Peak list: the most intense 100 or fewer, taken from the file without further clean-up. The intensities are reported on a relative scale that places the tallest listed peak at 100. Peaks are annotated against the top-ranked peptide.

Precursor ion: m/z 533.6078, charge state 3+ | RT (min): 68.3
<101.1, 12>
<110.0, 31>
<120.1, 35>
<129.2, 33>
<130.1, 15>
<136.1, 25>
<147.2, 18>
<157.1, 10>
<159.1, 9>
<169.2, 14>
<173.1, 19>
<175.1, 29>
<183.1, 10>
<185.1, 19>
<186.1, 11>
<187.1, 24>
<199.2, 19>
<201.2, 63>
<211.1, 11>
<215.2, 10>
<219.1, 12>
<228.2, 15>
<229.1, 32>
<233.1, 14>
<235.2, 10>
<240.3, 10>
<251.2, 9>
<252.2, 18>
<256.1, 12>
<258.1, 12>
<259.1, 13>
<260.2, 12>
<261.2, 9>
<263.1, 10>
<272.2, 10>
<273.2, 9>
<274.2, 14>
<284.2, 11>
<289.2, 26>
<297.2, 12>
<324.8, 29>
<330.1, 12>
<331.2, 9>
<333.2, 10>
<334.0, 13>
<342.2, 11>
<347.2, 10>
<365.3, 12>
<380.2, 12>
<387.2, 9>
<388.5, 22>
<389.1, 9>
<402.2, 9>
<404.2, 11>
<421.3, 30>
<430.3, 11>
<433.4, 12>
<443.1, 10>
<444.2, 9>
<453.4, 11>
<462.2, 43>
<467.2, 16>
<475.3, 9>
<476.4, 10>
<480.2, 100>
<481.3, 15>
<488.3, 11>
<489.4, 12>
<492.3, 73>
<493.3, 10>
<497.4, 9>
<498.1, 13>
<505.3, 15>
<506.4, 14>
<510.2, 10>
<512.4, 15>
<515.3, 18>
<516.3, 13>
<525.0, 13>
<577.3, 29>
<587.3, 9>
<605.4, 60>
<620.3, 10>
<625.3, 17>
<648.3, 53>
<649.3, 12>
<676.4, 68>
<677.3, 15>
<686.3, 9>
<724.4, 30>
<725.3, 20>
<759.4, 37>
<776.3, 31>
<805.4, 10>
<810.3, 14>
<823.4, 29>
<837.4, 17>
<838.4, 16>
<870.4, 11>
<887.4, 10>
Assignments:
  110.0 imm(H)
  120.1 imm(F)
  175.1 y1+
  183.1 b3++
  256.1 y2-H2O+
  274.2 y2+
  324.8 b6++
  347.2 b3-H2O+
  365.3 b3+
  421.3 y3+
  462.2 b8++
  476.4 y8++
  480.2 b4+
  481.3 b4+ isotope
  492.3 y4+
  493.3 y4+ isotope
  577.3 b5+
  587.3 y5-H2O+
  605.4 y5+
  648.3 b6+
  649.3 b6+ isotope
  676.4 y6+
  677.3 y6+ isotope
  776.3 b7+
  823.4 y7+
Interpretation: HNLDPAQM(ox)ALAFVR
P(correct): 99%
Molecular formula: C70H111N21O20S
Intensity explained: 41%
Measured neutral mass: 1597.802 Da
Residues the ladder does not order: H1-L3

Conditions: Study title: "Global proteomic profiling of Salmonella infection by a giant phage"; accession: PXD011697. The sample was obtained from Salmonella phage SPN3US. Experimental condition: material: cells; medium: M9CA medium with glucose. The digest was prepared with trypsin. Source instrument: Orbitrap Fusion Lumos. Low-resolution MS/MS; allow 0.5 m/z on fragment masses.